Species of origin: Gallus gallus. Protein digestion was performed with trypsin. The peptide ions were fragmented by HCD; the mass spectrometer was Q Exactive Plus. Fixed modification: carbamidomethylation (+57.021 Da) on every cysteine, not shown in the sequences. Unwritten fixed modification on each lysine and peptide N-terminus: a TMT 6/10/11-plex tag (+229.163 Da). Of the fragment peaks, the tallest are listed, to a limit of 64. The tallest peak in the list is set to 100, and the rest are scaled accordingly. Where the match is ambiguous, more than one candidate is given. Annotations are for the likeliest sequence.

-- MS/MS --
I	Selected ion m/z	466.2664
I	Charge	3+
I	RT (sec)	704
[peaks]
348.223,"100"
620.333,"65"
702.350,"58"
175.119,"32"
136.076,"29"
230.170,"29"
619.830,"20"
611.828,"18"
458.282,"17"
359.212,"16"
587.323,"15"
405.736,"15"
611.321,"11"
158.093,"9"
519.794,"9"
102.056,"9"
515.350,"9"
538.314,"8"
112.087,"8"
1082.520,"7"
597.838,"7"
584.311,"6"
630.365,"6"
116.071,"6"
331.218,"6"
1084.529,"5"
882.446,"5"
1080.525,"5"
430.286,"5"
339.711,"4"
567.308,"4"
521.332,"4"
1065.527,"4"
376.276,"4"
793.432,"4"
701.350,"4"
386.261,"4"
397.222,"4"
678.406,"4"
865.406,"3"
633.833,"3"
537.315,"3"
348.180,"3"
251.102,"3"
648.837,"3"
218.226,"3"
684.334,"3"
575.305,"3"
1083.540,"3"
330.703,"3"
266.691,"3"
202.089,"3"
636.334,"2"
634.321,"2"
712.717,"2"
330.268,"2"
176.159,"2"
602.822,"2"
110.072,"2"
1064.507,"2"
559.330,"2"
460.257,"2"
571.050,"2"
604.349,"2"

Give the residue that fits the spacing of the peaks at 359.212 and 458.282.
It works out to 99.070, which fits valine (V) (residue mass 99.068).

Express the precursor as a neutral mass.
Subtract 1.00728 from the m/z and multiply the result by 3: 1395.777 Da.

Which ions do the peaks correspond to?
175.119  y1 +R
266.691  y2++ +K
348.223  y3++ +Y
405.736  y4++ +D
519.794  y6++ +VE
359.212  b1 +E
458.282  b2 +V
587.323  b3 +E
702.350  b4 +D
865.406  b5 +Y
158.093  y1-NH3
515.350  y2-NH3
678.406  y3-NH3
339.711  y3-NH3++
793.432  y4-NH3
397.222  y4-NH3++
684.334  b4-H2O
331.218  a1
430.286  a2
559.330  a3
460.257  prec-H2O+++
102.056  imm E
112.087  imm R-NH3
136.076  imm Y
230.170  cleaved tag

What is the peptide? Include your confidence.
EVEDYKR (prob. 99%)

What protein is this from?
Heteroous nuclear ribonucleoprotein A3 (HNRNPA3, A0A1D5PXH1), residues 9 to 15.